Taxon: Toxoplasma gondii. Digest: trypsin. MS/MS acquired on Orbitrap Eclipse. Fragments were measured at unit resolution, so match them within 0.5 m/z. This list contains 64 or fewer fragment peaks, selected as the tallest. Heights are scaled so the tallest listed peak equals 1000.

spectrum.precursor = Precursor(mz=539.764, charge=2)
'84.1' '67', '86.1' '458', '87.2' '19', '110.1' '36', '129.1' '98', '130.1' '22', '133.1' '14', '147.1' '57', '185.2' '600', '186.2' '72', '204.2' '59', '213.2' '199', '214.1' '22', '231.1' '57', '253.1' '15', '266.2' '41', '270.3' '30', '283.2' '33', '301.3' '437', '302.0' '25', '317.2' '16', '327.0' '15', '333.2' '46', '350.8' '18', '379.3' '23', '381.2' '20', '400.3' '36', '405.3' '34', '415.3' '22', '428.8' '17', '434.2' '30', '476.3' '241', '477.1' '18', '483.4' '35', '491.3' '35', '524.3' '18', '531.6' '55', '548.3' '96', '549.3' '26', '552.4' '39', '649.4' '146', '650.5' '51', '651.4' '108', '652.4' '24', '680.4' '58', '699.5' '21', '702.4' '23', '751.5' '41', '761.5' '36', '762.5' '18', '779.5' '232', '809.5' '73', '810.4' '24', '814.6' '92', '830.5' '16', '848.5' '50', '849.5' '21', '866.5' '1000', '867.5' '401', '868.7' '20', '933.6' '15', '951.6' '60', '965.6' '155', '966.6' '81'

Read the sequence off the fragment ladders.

With a charge of 2+, the precursor at m/z 539.764 amounts to 1077.513 Da as a neutral molecule.

From the C-terminus, the y series, with water plus one proton (19.018) as its origin:
y1 147.1: +128.1 = K/Q
y ion 333.2: +186.1 = tentatively W, or A + D, or E + G, or S + V, order unknown
y ion 434.2: +101.0 = T
y ion 491.3: +57.1 = G
y ion 548.3: +57.0 = G
y ion 649.4: +101.1 = T
y ion 809.5: +160.1 = C(+57.02)
y ion 866.5: +57.0 = G
y ion 965.6: +99.1 = V
Subtracting the last y ion from MH+: 112.9 = L/I

For the b series, read from the N-terminus and start from a proton (1.007):
b2 213.2: +212.2 = tentatively D + P, or L/I + V, order unknown
b3 270.3: +57.1 = G

These singly charged ions give only part of the sequence: LVGC[+57.0215]TGGT<gap 186.1>(K/Q). Each L may be isoleucine.

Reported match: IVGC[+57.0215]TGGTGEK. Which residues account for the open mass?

186.1: GE, 186.064 by calculation
The whole peptide comes to 1077.512 Da, against 1077.513 measured.

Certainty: 98%
Fragment annotation: y1-H2O = 129.1; y1 = 147.1; a2 = 185.2; b2 = 213.2; b3 = 270.3; y3 = 333.2; y8++ = 405.3; y4 = 434.2; y10++ = 483.4; y5 = 491.3; y6 = 548.3; y6 M+1 = 549.3; y7 = 649.4; y7 M+1 = 650.5; y8 = 809.5; y8 M+1 = 810.4; y9-H2O = 848.5; y9 = 866.5; y9 M+1 = 867.5; y10 = 965.6; y10 M+1 = 966.6